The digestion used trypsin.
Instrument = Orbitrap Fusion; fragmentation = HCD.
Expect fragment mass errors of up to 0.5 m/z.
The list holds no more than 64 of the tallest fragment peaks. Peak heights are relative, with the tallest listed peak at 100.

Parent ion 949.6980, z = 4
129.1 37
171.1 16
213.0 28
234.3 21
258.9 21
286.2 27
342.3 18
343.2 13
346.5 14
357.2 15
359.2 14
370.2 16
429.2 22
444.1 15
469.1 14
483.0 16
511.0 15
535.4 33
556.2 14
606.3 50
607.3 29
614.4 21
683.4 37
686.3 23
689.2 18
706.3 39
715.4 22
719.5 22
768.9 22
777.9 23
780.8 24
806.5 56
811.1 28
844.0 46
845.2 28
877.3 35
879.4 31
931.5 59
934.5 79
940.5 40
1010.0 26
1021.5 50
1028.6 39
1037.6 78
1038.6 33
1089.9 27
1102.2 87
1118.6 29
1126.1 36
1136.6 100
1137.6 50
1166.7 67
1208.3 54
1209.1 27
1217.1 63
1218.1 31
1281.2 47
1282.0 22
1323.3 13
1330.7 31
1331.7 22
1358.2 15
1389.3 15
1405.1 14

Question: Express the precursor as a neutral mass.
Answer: 3794.763 Da, calculated as (m/z − 1.00728) × 4.

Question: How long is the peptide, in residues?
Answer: Peptide length = 37 residues.

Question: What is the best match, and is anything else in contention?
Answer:
1) VGEVESSKAIDDKAAADEEEEETQVDSGASLASTLSK [99%]

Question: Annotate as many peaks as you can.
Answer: 129.1 = a2 or y1-18, 234.3 = y2, 286.2 = b3, 357.2 = a4, 444.1 = b9^2, 535.4 = y5, 606.3 = y6, 715.4 = b14^2, 719.5 = y7, 806.5 = y8, 844.0 = b17^2, 877.3 = y9, 934.5 = y10, 1021.5 = y11, 1028.6 = b20-18^2, 1037.6 = b20^2, 1102.2 = b21^2, 1118.6 = y12-18, 1136.6 = y12, 1137.6 = y12 isotope, 1166.7 = b22^2, 1217.1 = b23^2, 1281.2 = b24^2, 1330.7 = b25^2